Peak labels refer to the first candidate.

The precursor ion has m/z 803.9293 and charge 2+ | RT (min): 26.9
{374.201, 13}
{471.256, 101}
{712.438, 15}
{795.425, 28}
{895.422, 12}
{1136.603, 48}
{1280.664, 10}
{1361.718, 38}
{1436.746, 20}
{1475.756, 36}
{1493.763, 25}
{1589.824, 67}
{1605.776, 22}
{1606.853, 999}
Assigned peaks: 374.201: y3, 471.256: y4, 712.438: y6, 795.425: p-NH3++, 895.422: b8, 1136.603: b10, 1280.664: y10, 1361.718: b12, 1436.746: y12, 1475.756: b13, 1606.853: p
Peptide matches:
#1 VAGVC(cam)HRDLKPQNL - 99%
Monoisotopic mass: 1605.8409 Da; Explained intensity: 92%; Backbone bonds with an ion: 7 of 13; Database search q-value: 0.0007; Measured neutral mass: 1605.844 Da; Order taken from the database: V1-A2, G3-V4, C5-D8, L9-K10

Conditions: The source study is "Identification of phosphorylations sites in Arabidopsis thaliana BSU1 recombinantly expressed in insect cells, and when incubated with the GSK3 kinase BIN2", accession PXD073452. Sample source (organism): Arabidopsis thaliana. The study maps in vitro phosphorylation sites of the Arabidopsis phosphatase BSU1 (Kelch domain, phosphatase domain and full-length protein) expressed in baculovirus-infected insect cells. The proteins were analysed alone (control) or after incubation with the GSK3 kinase BIN2 expressed in E. coli, with ATP and MgCl2. Peptides were generated by digestion with chymotrypsin.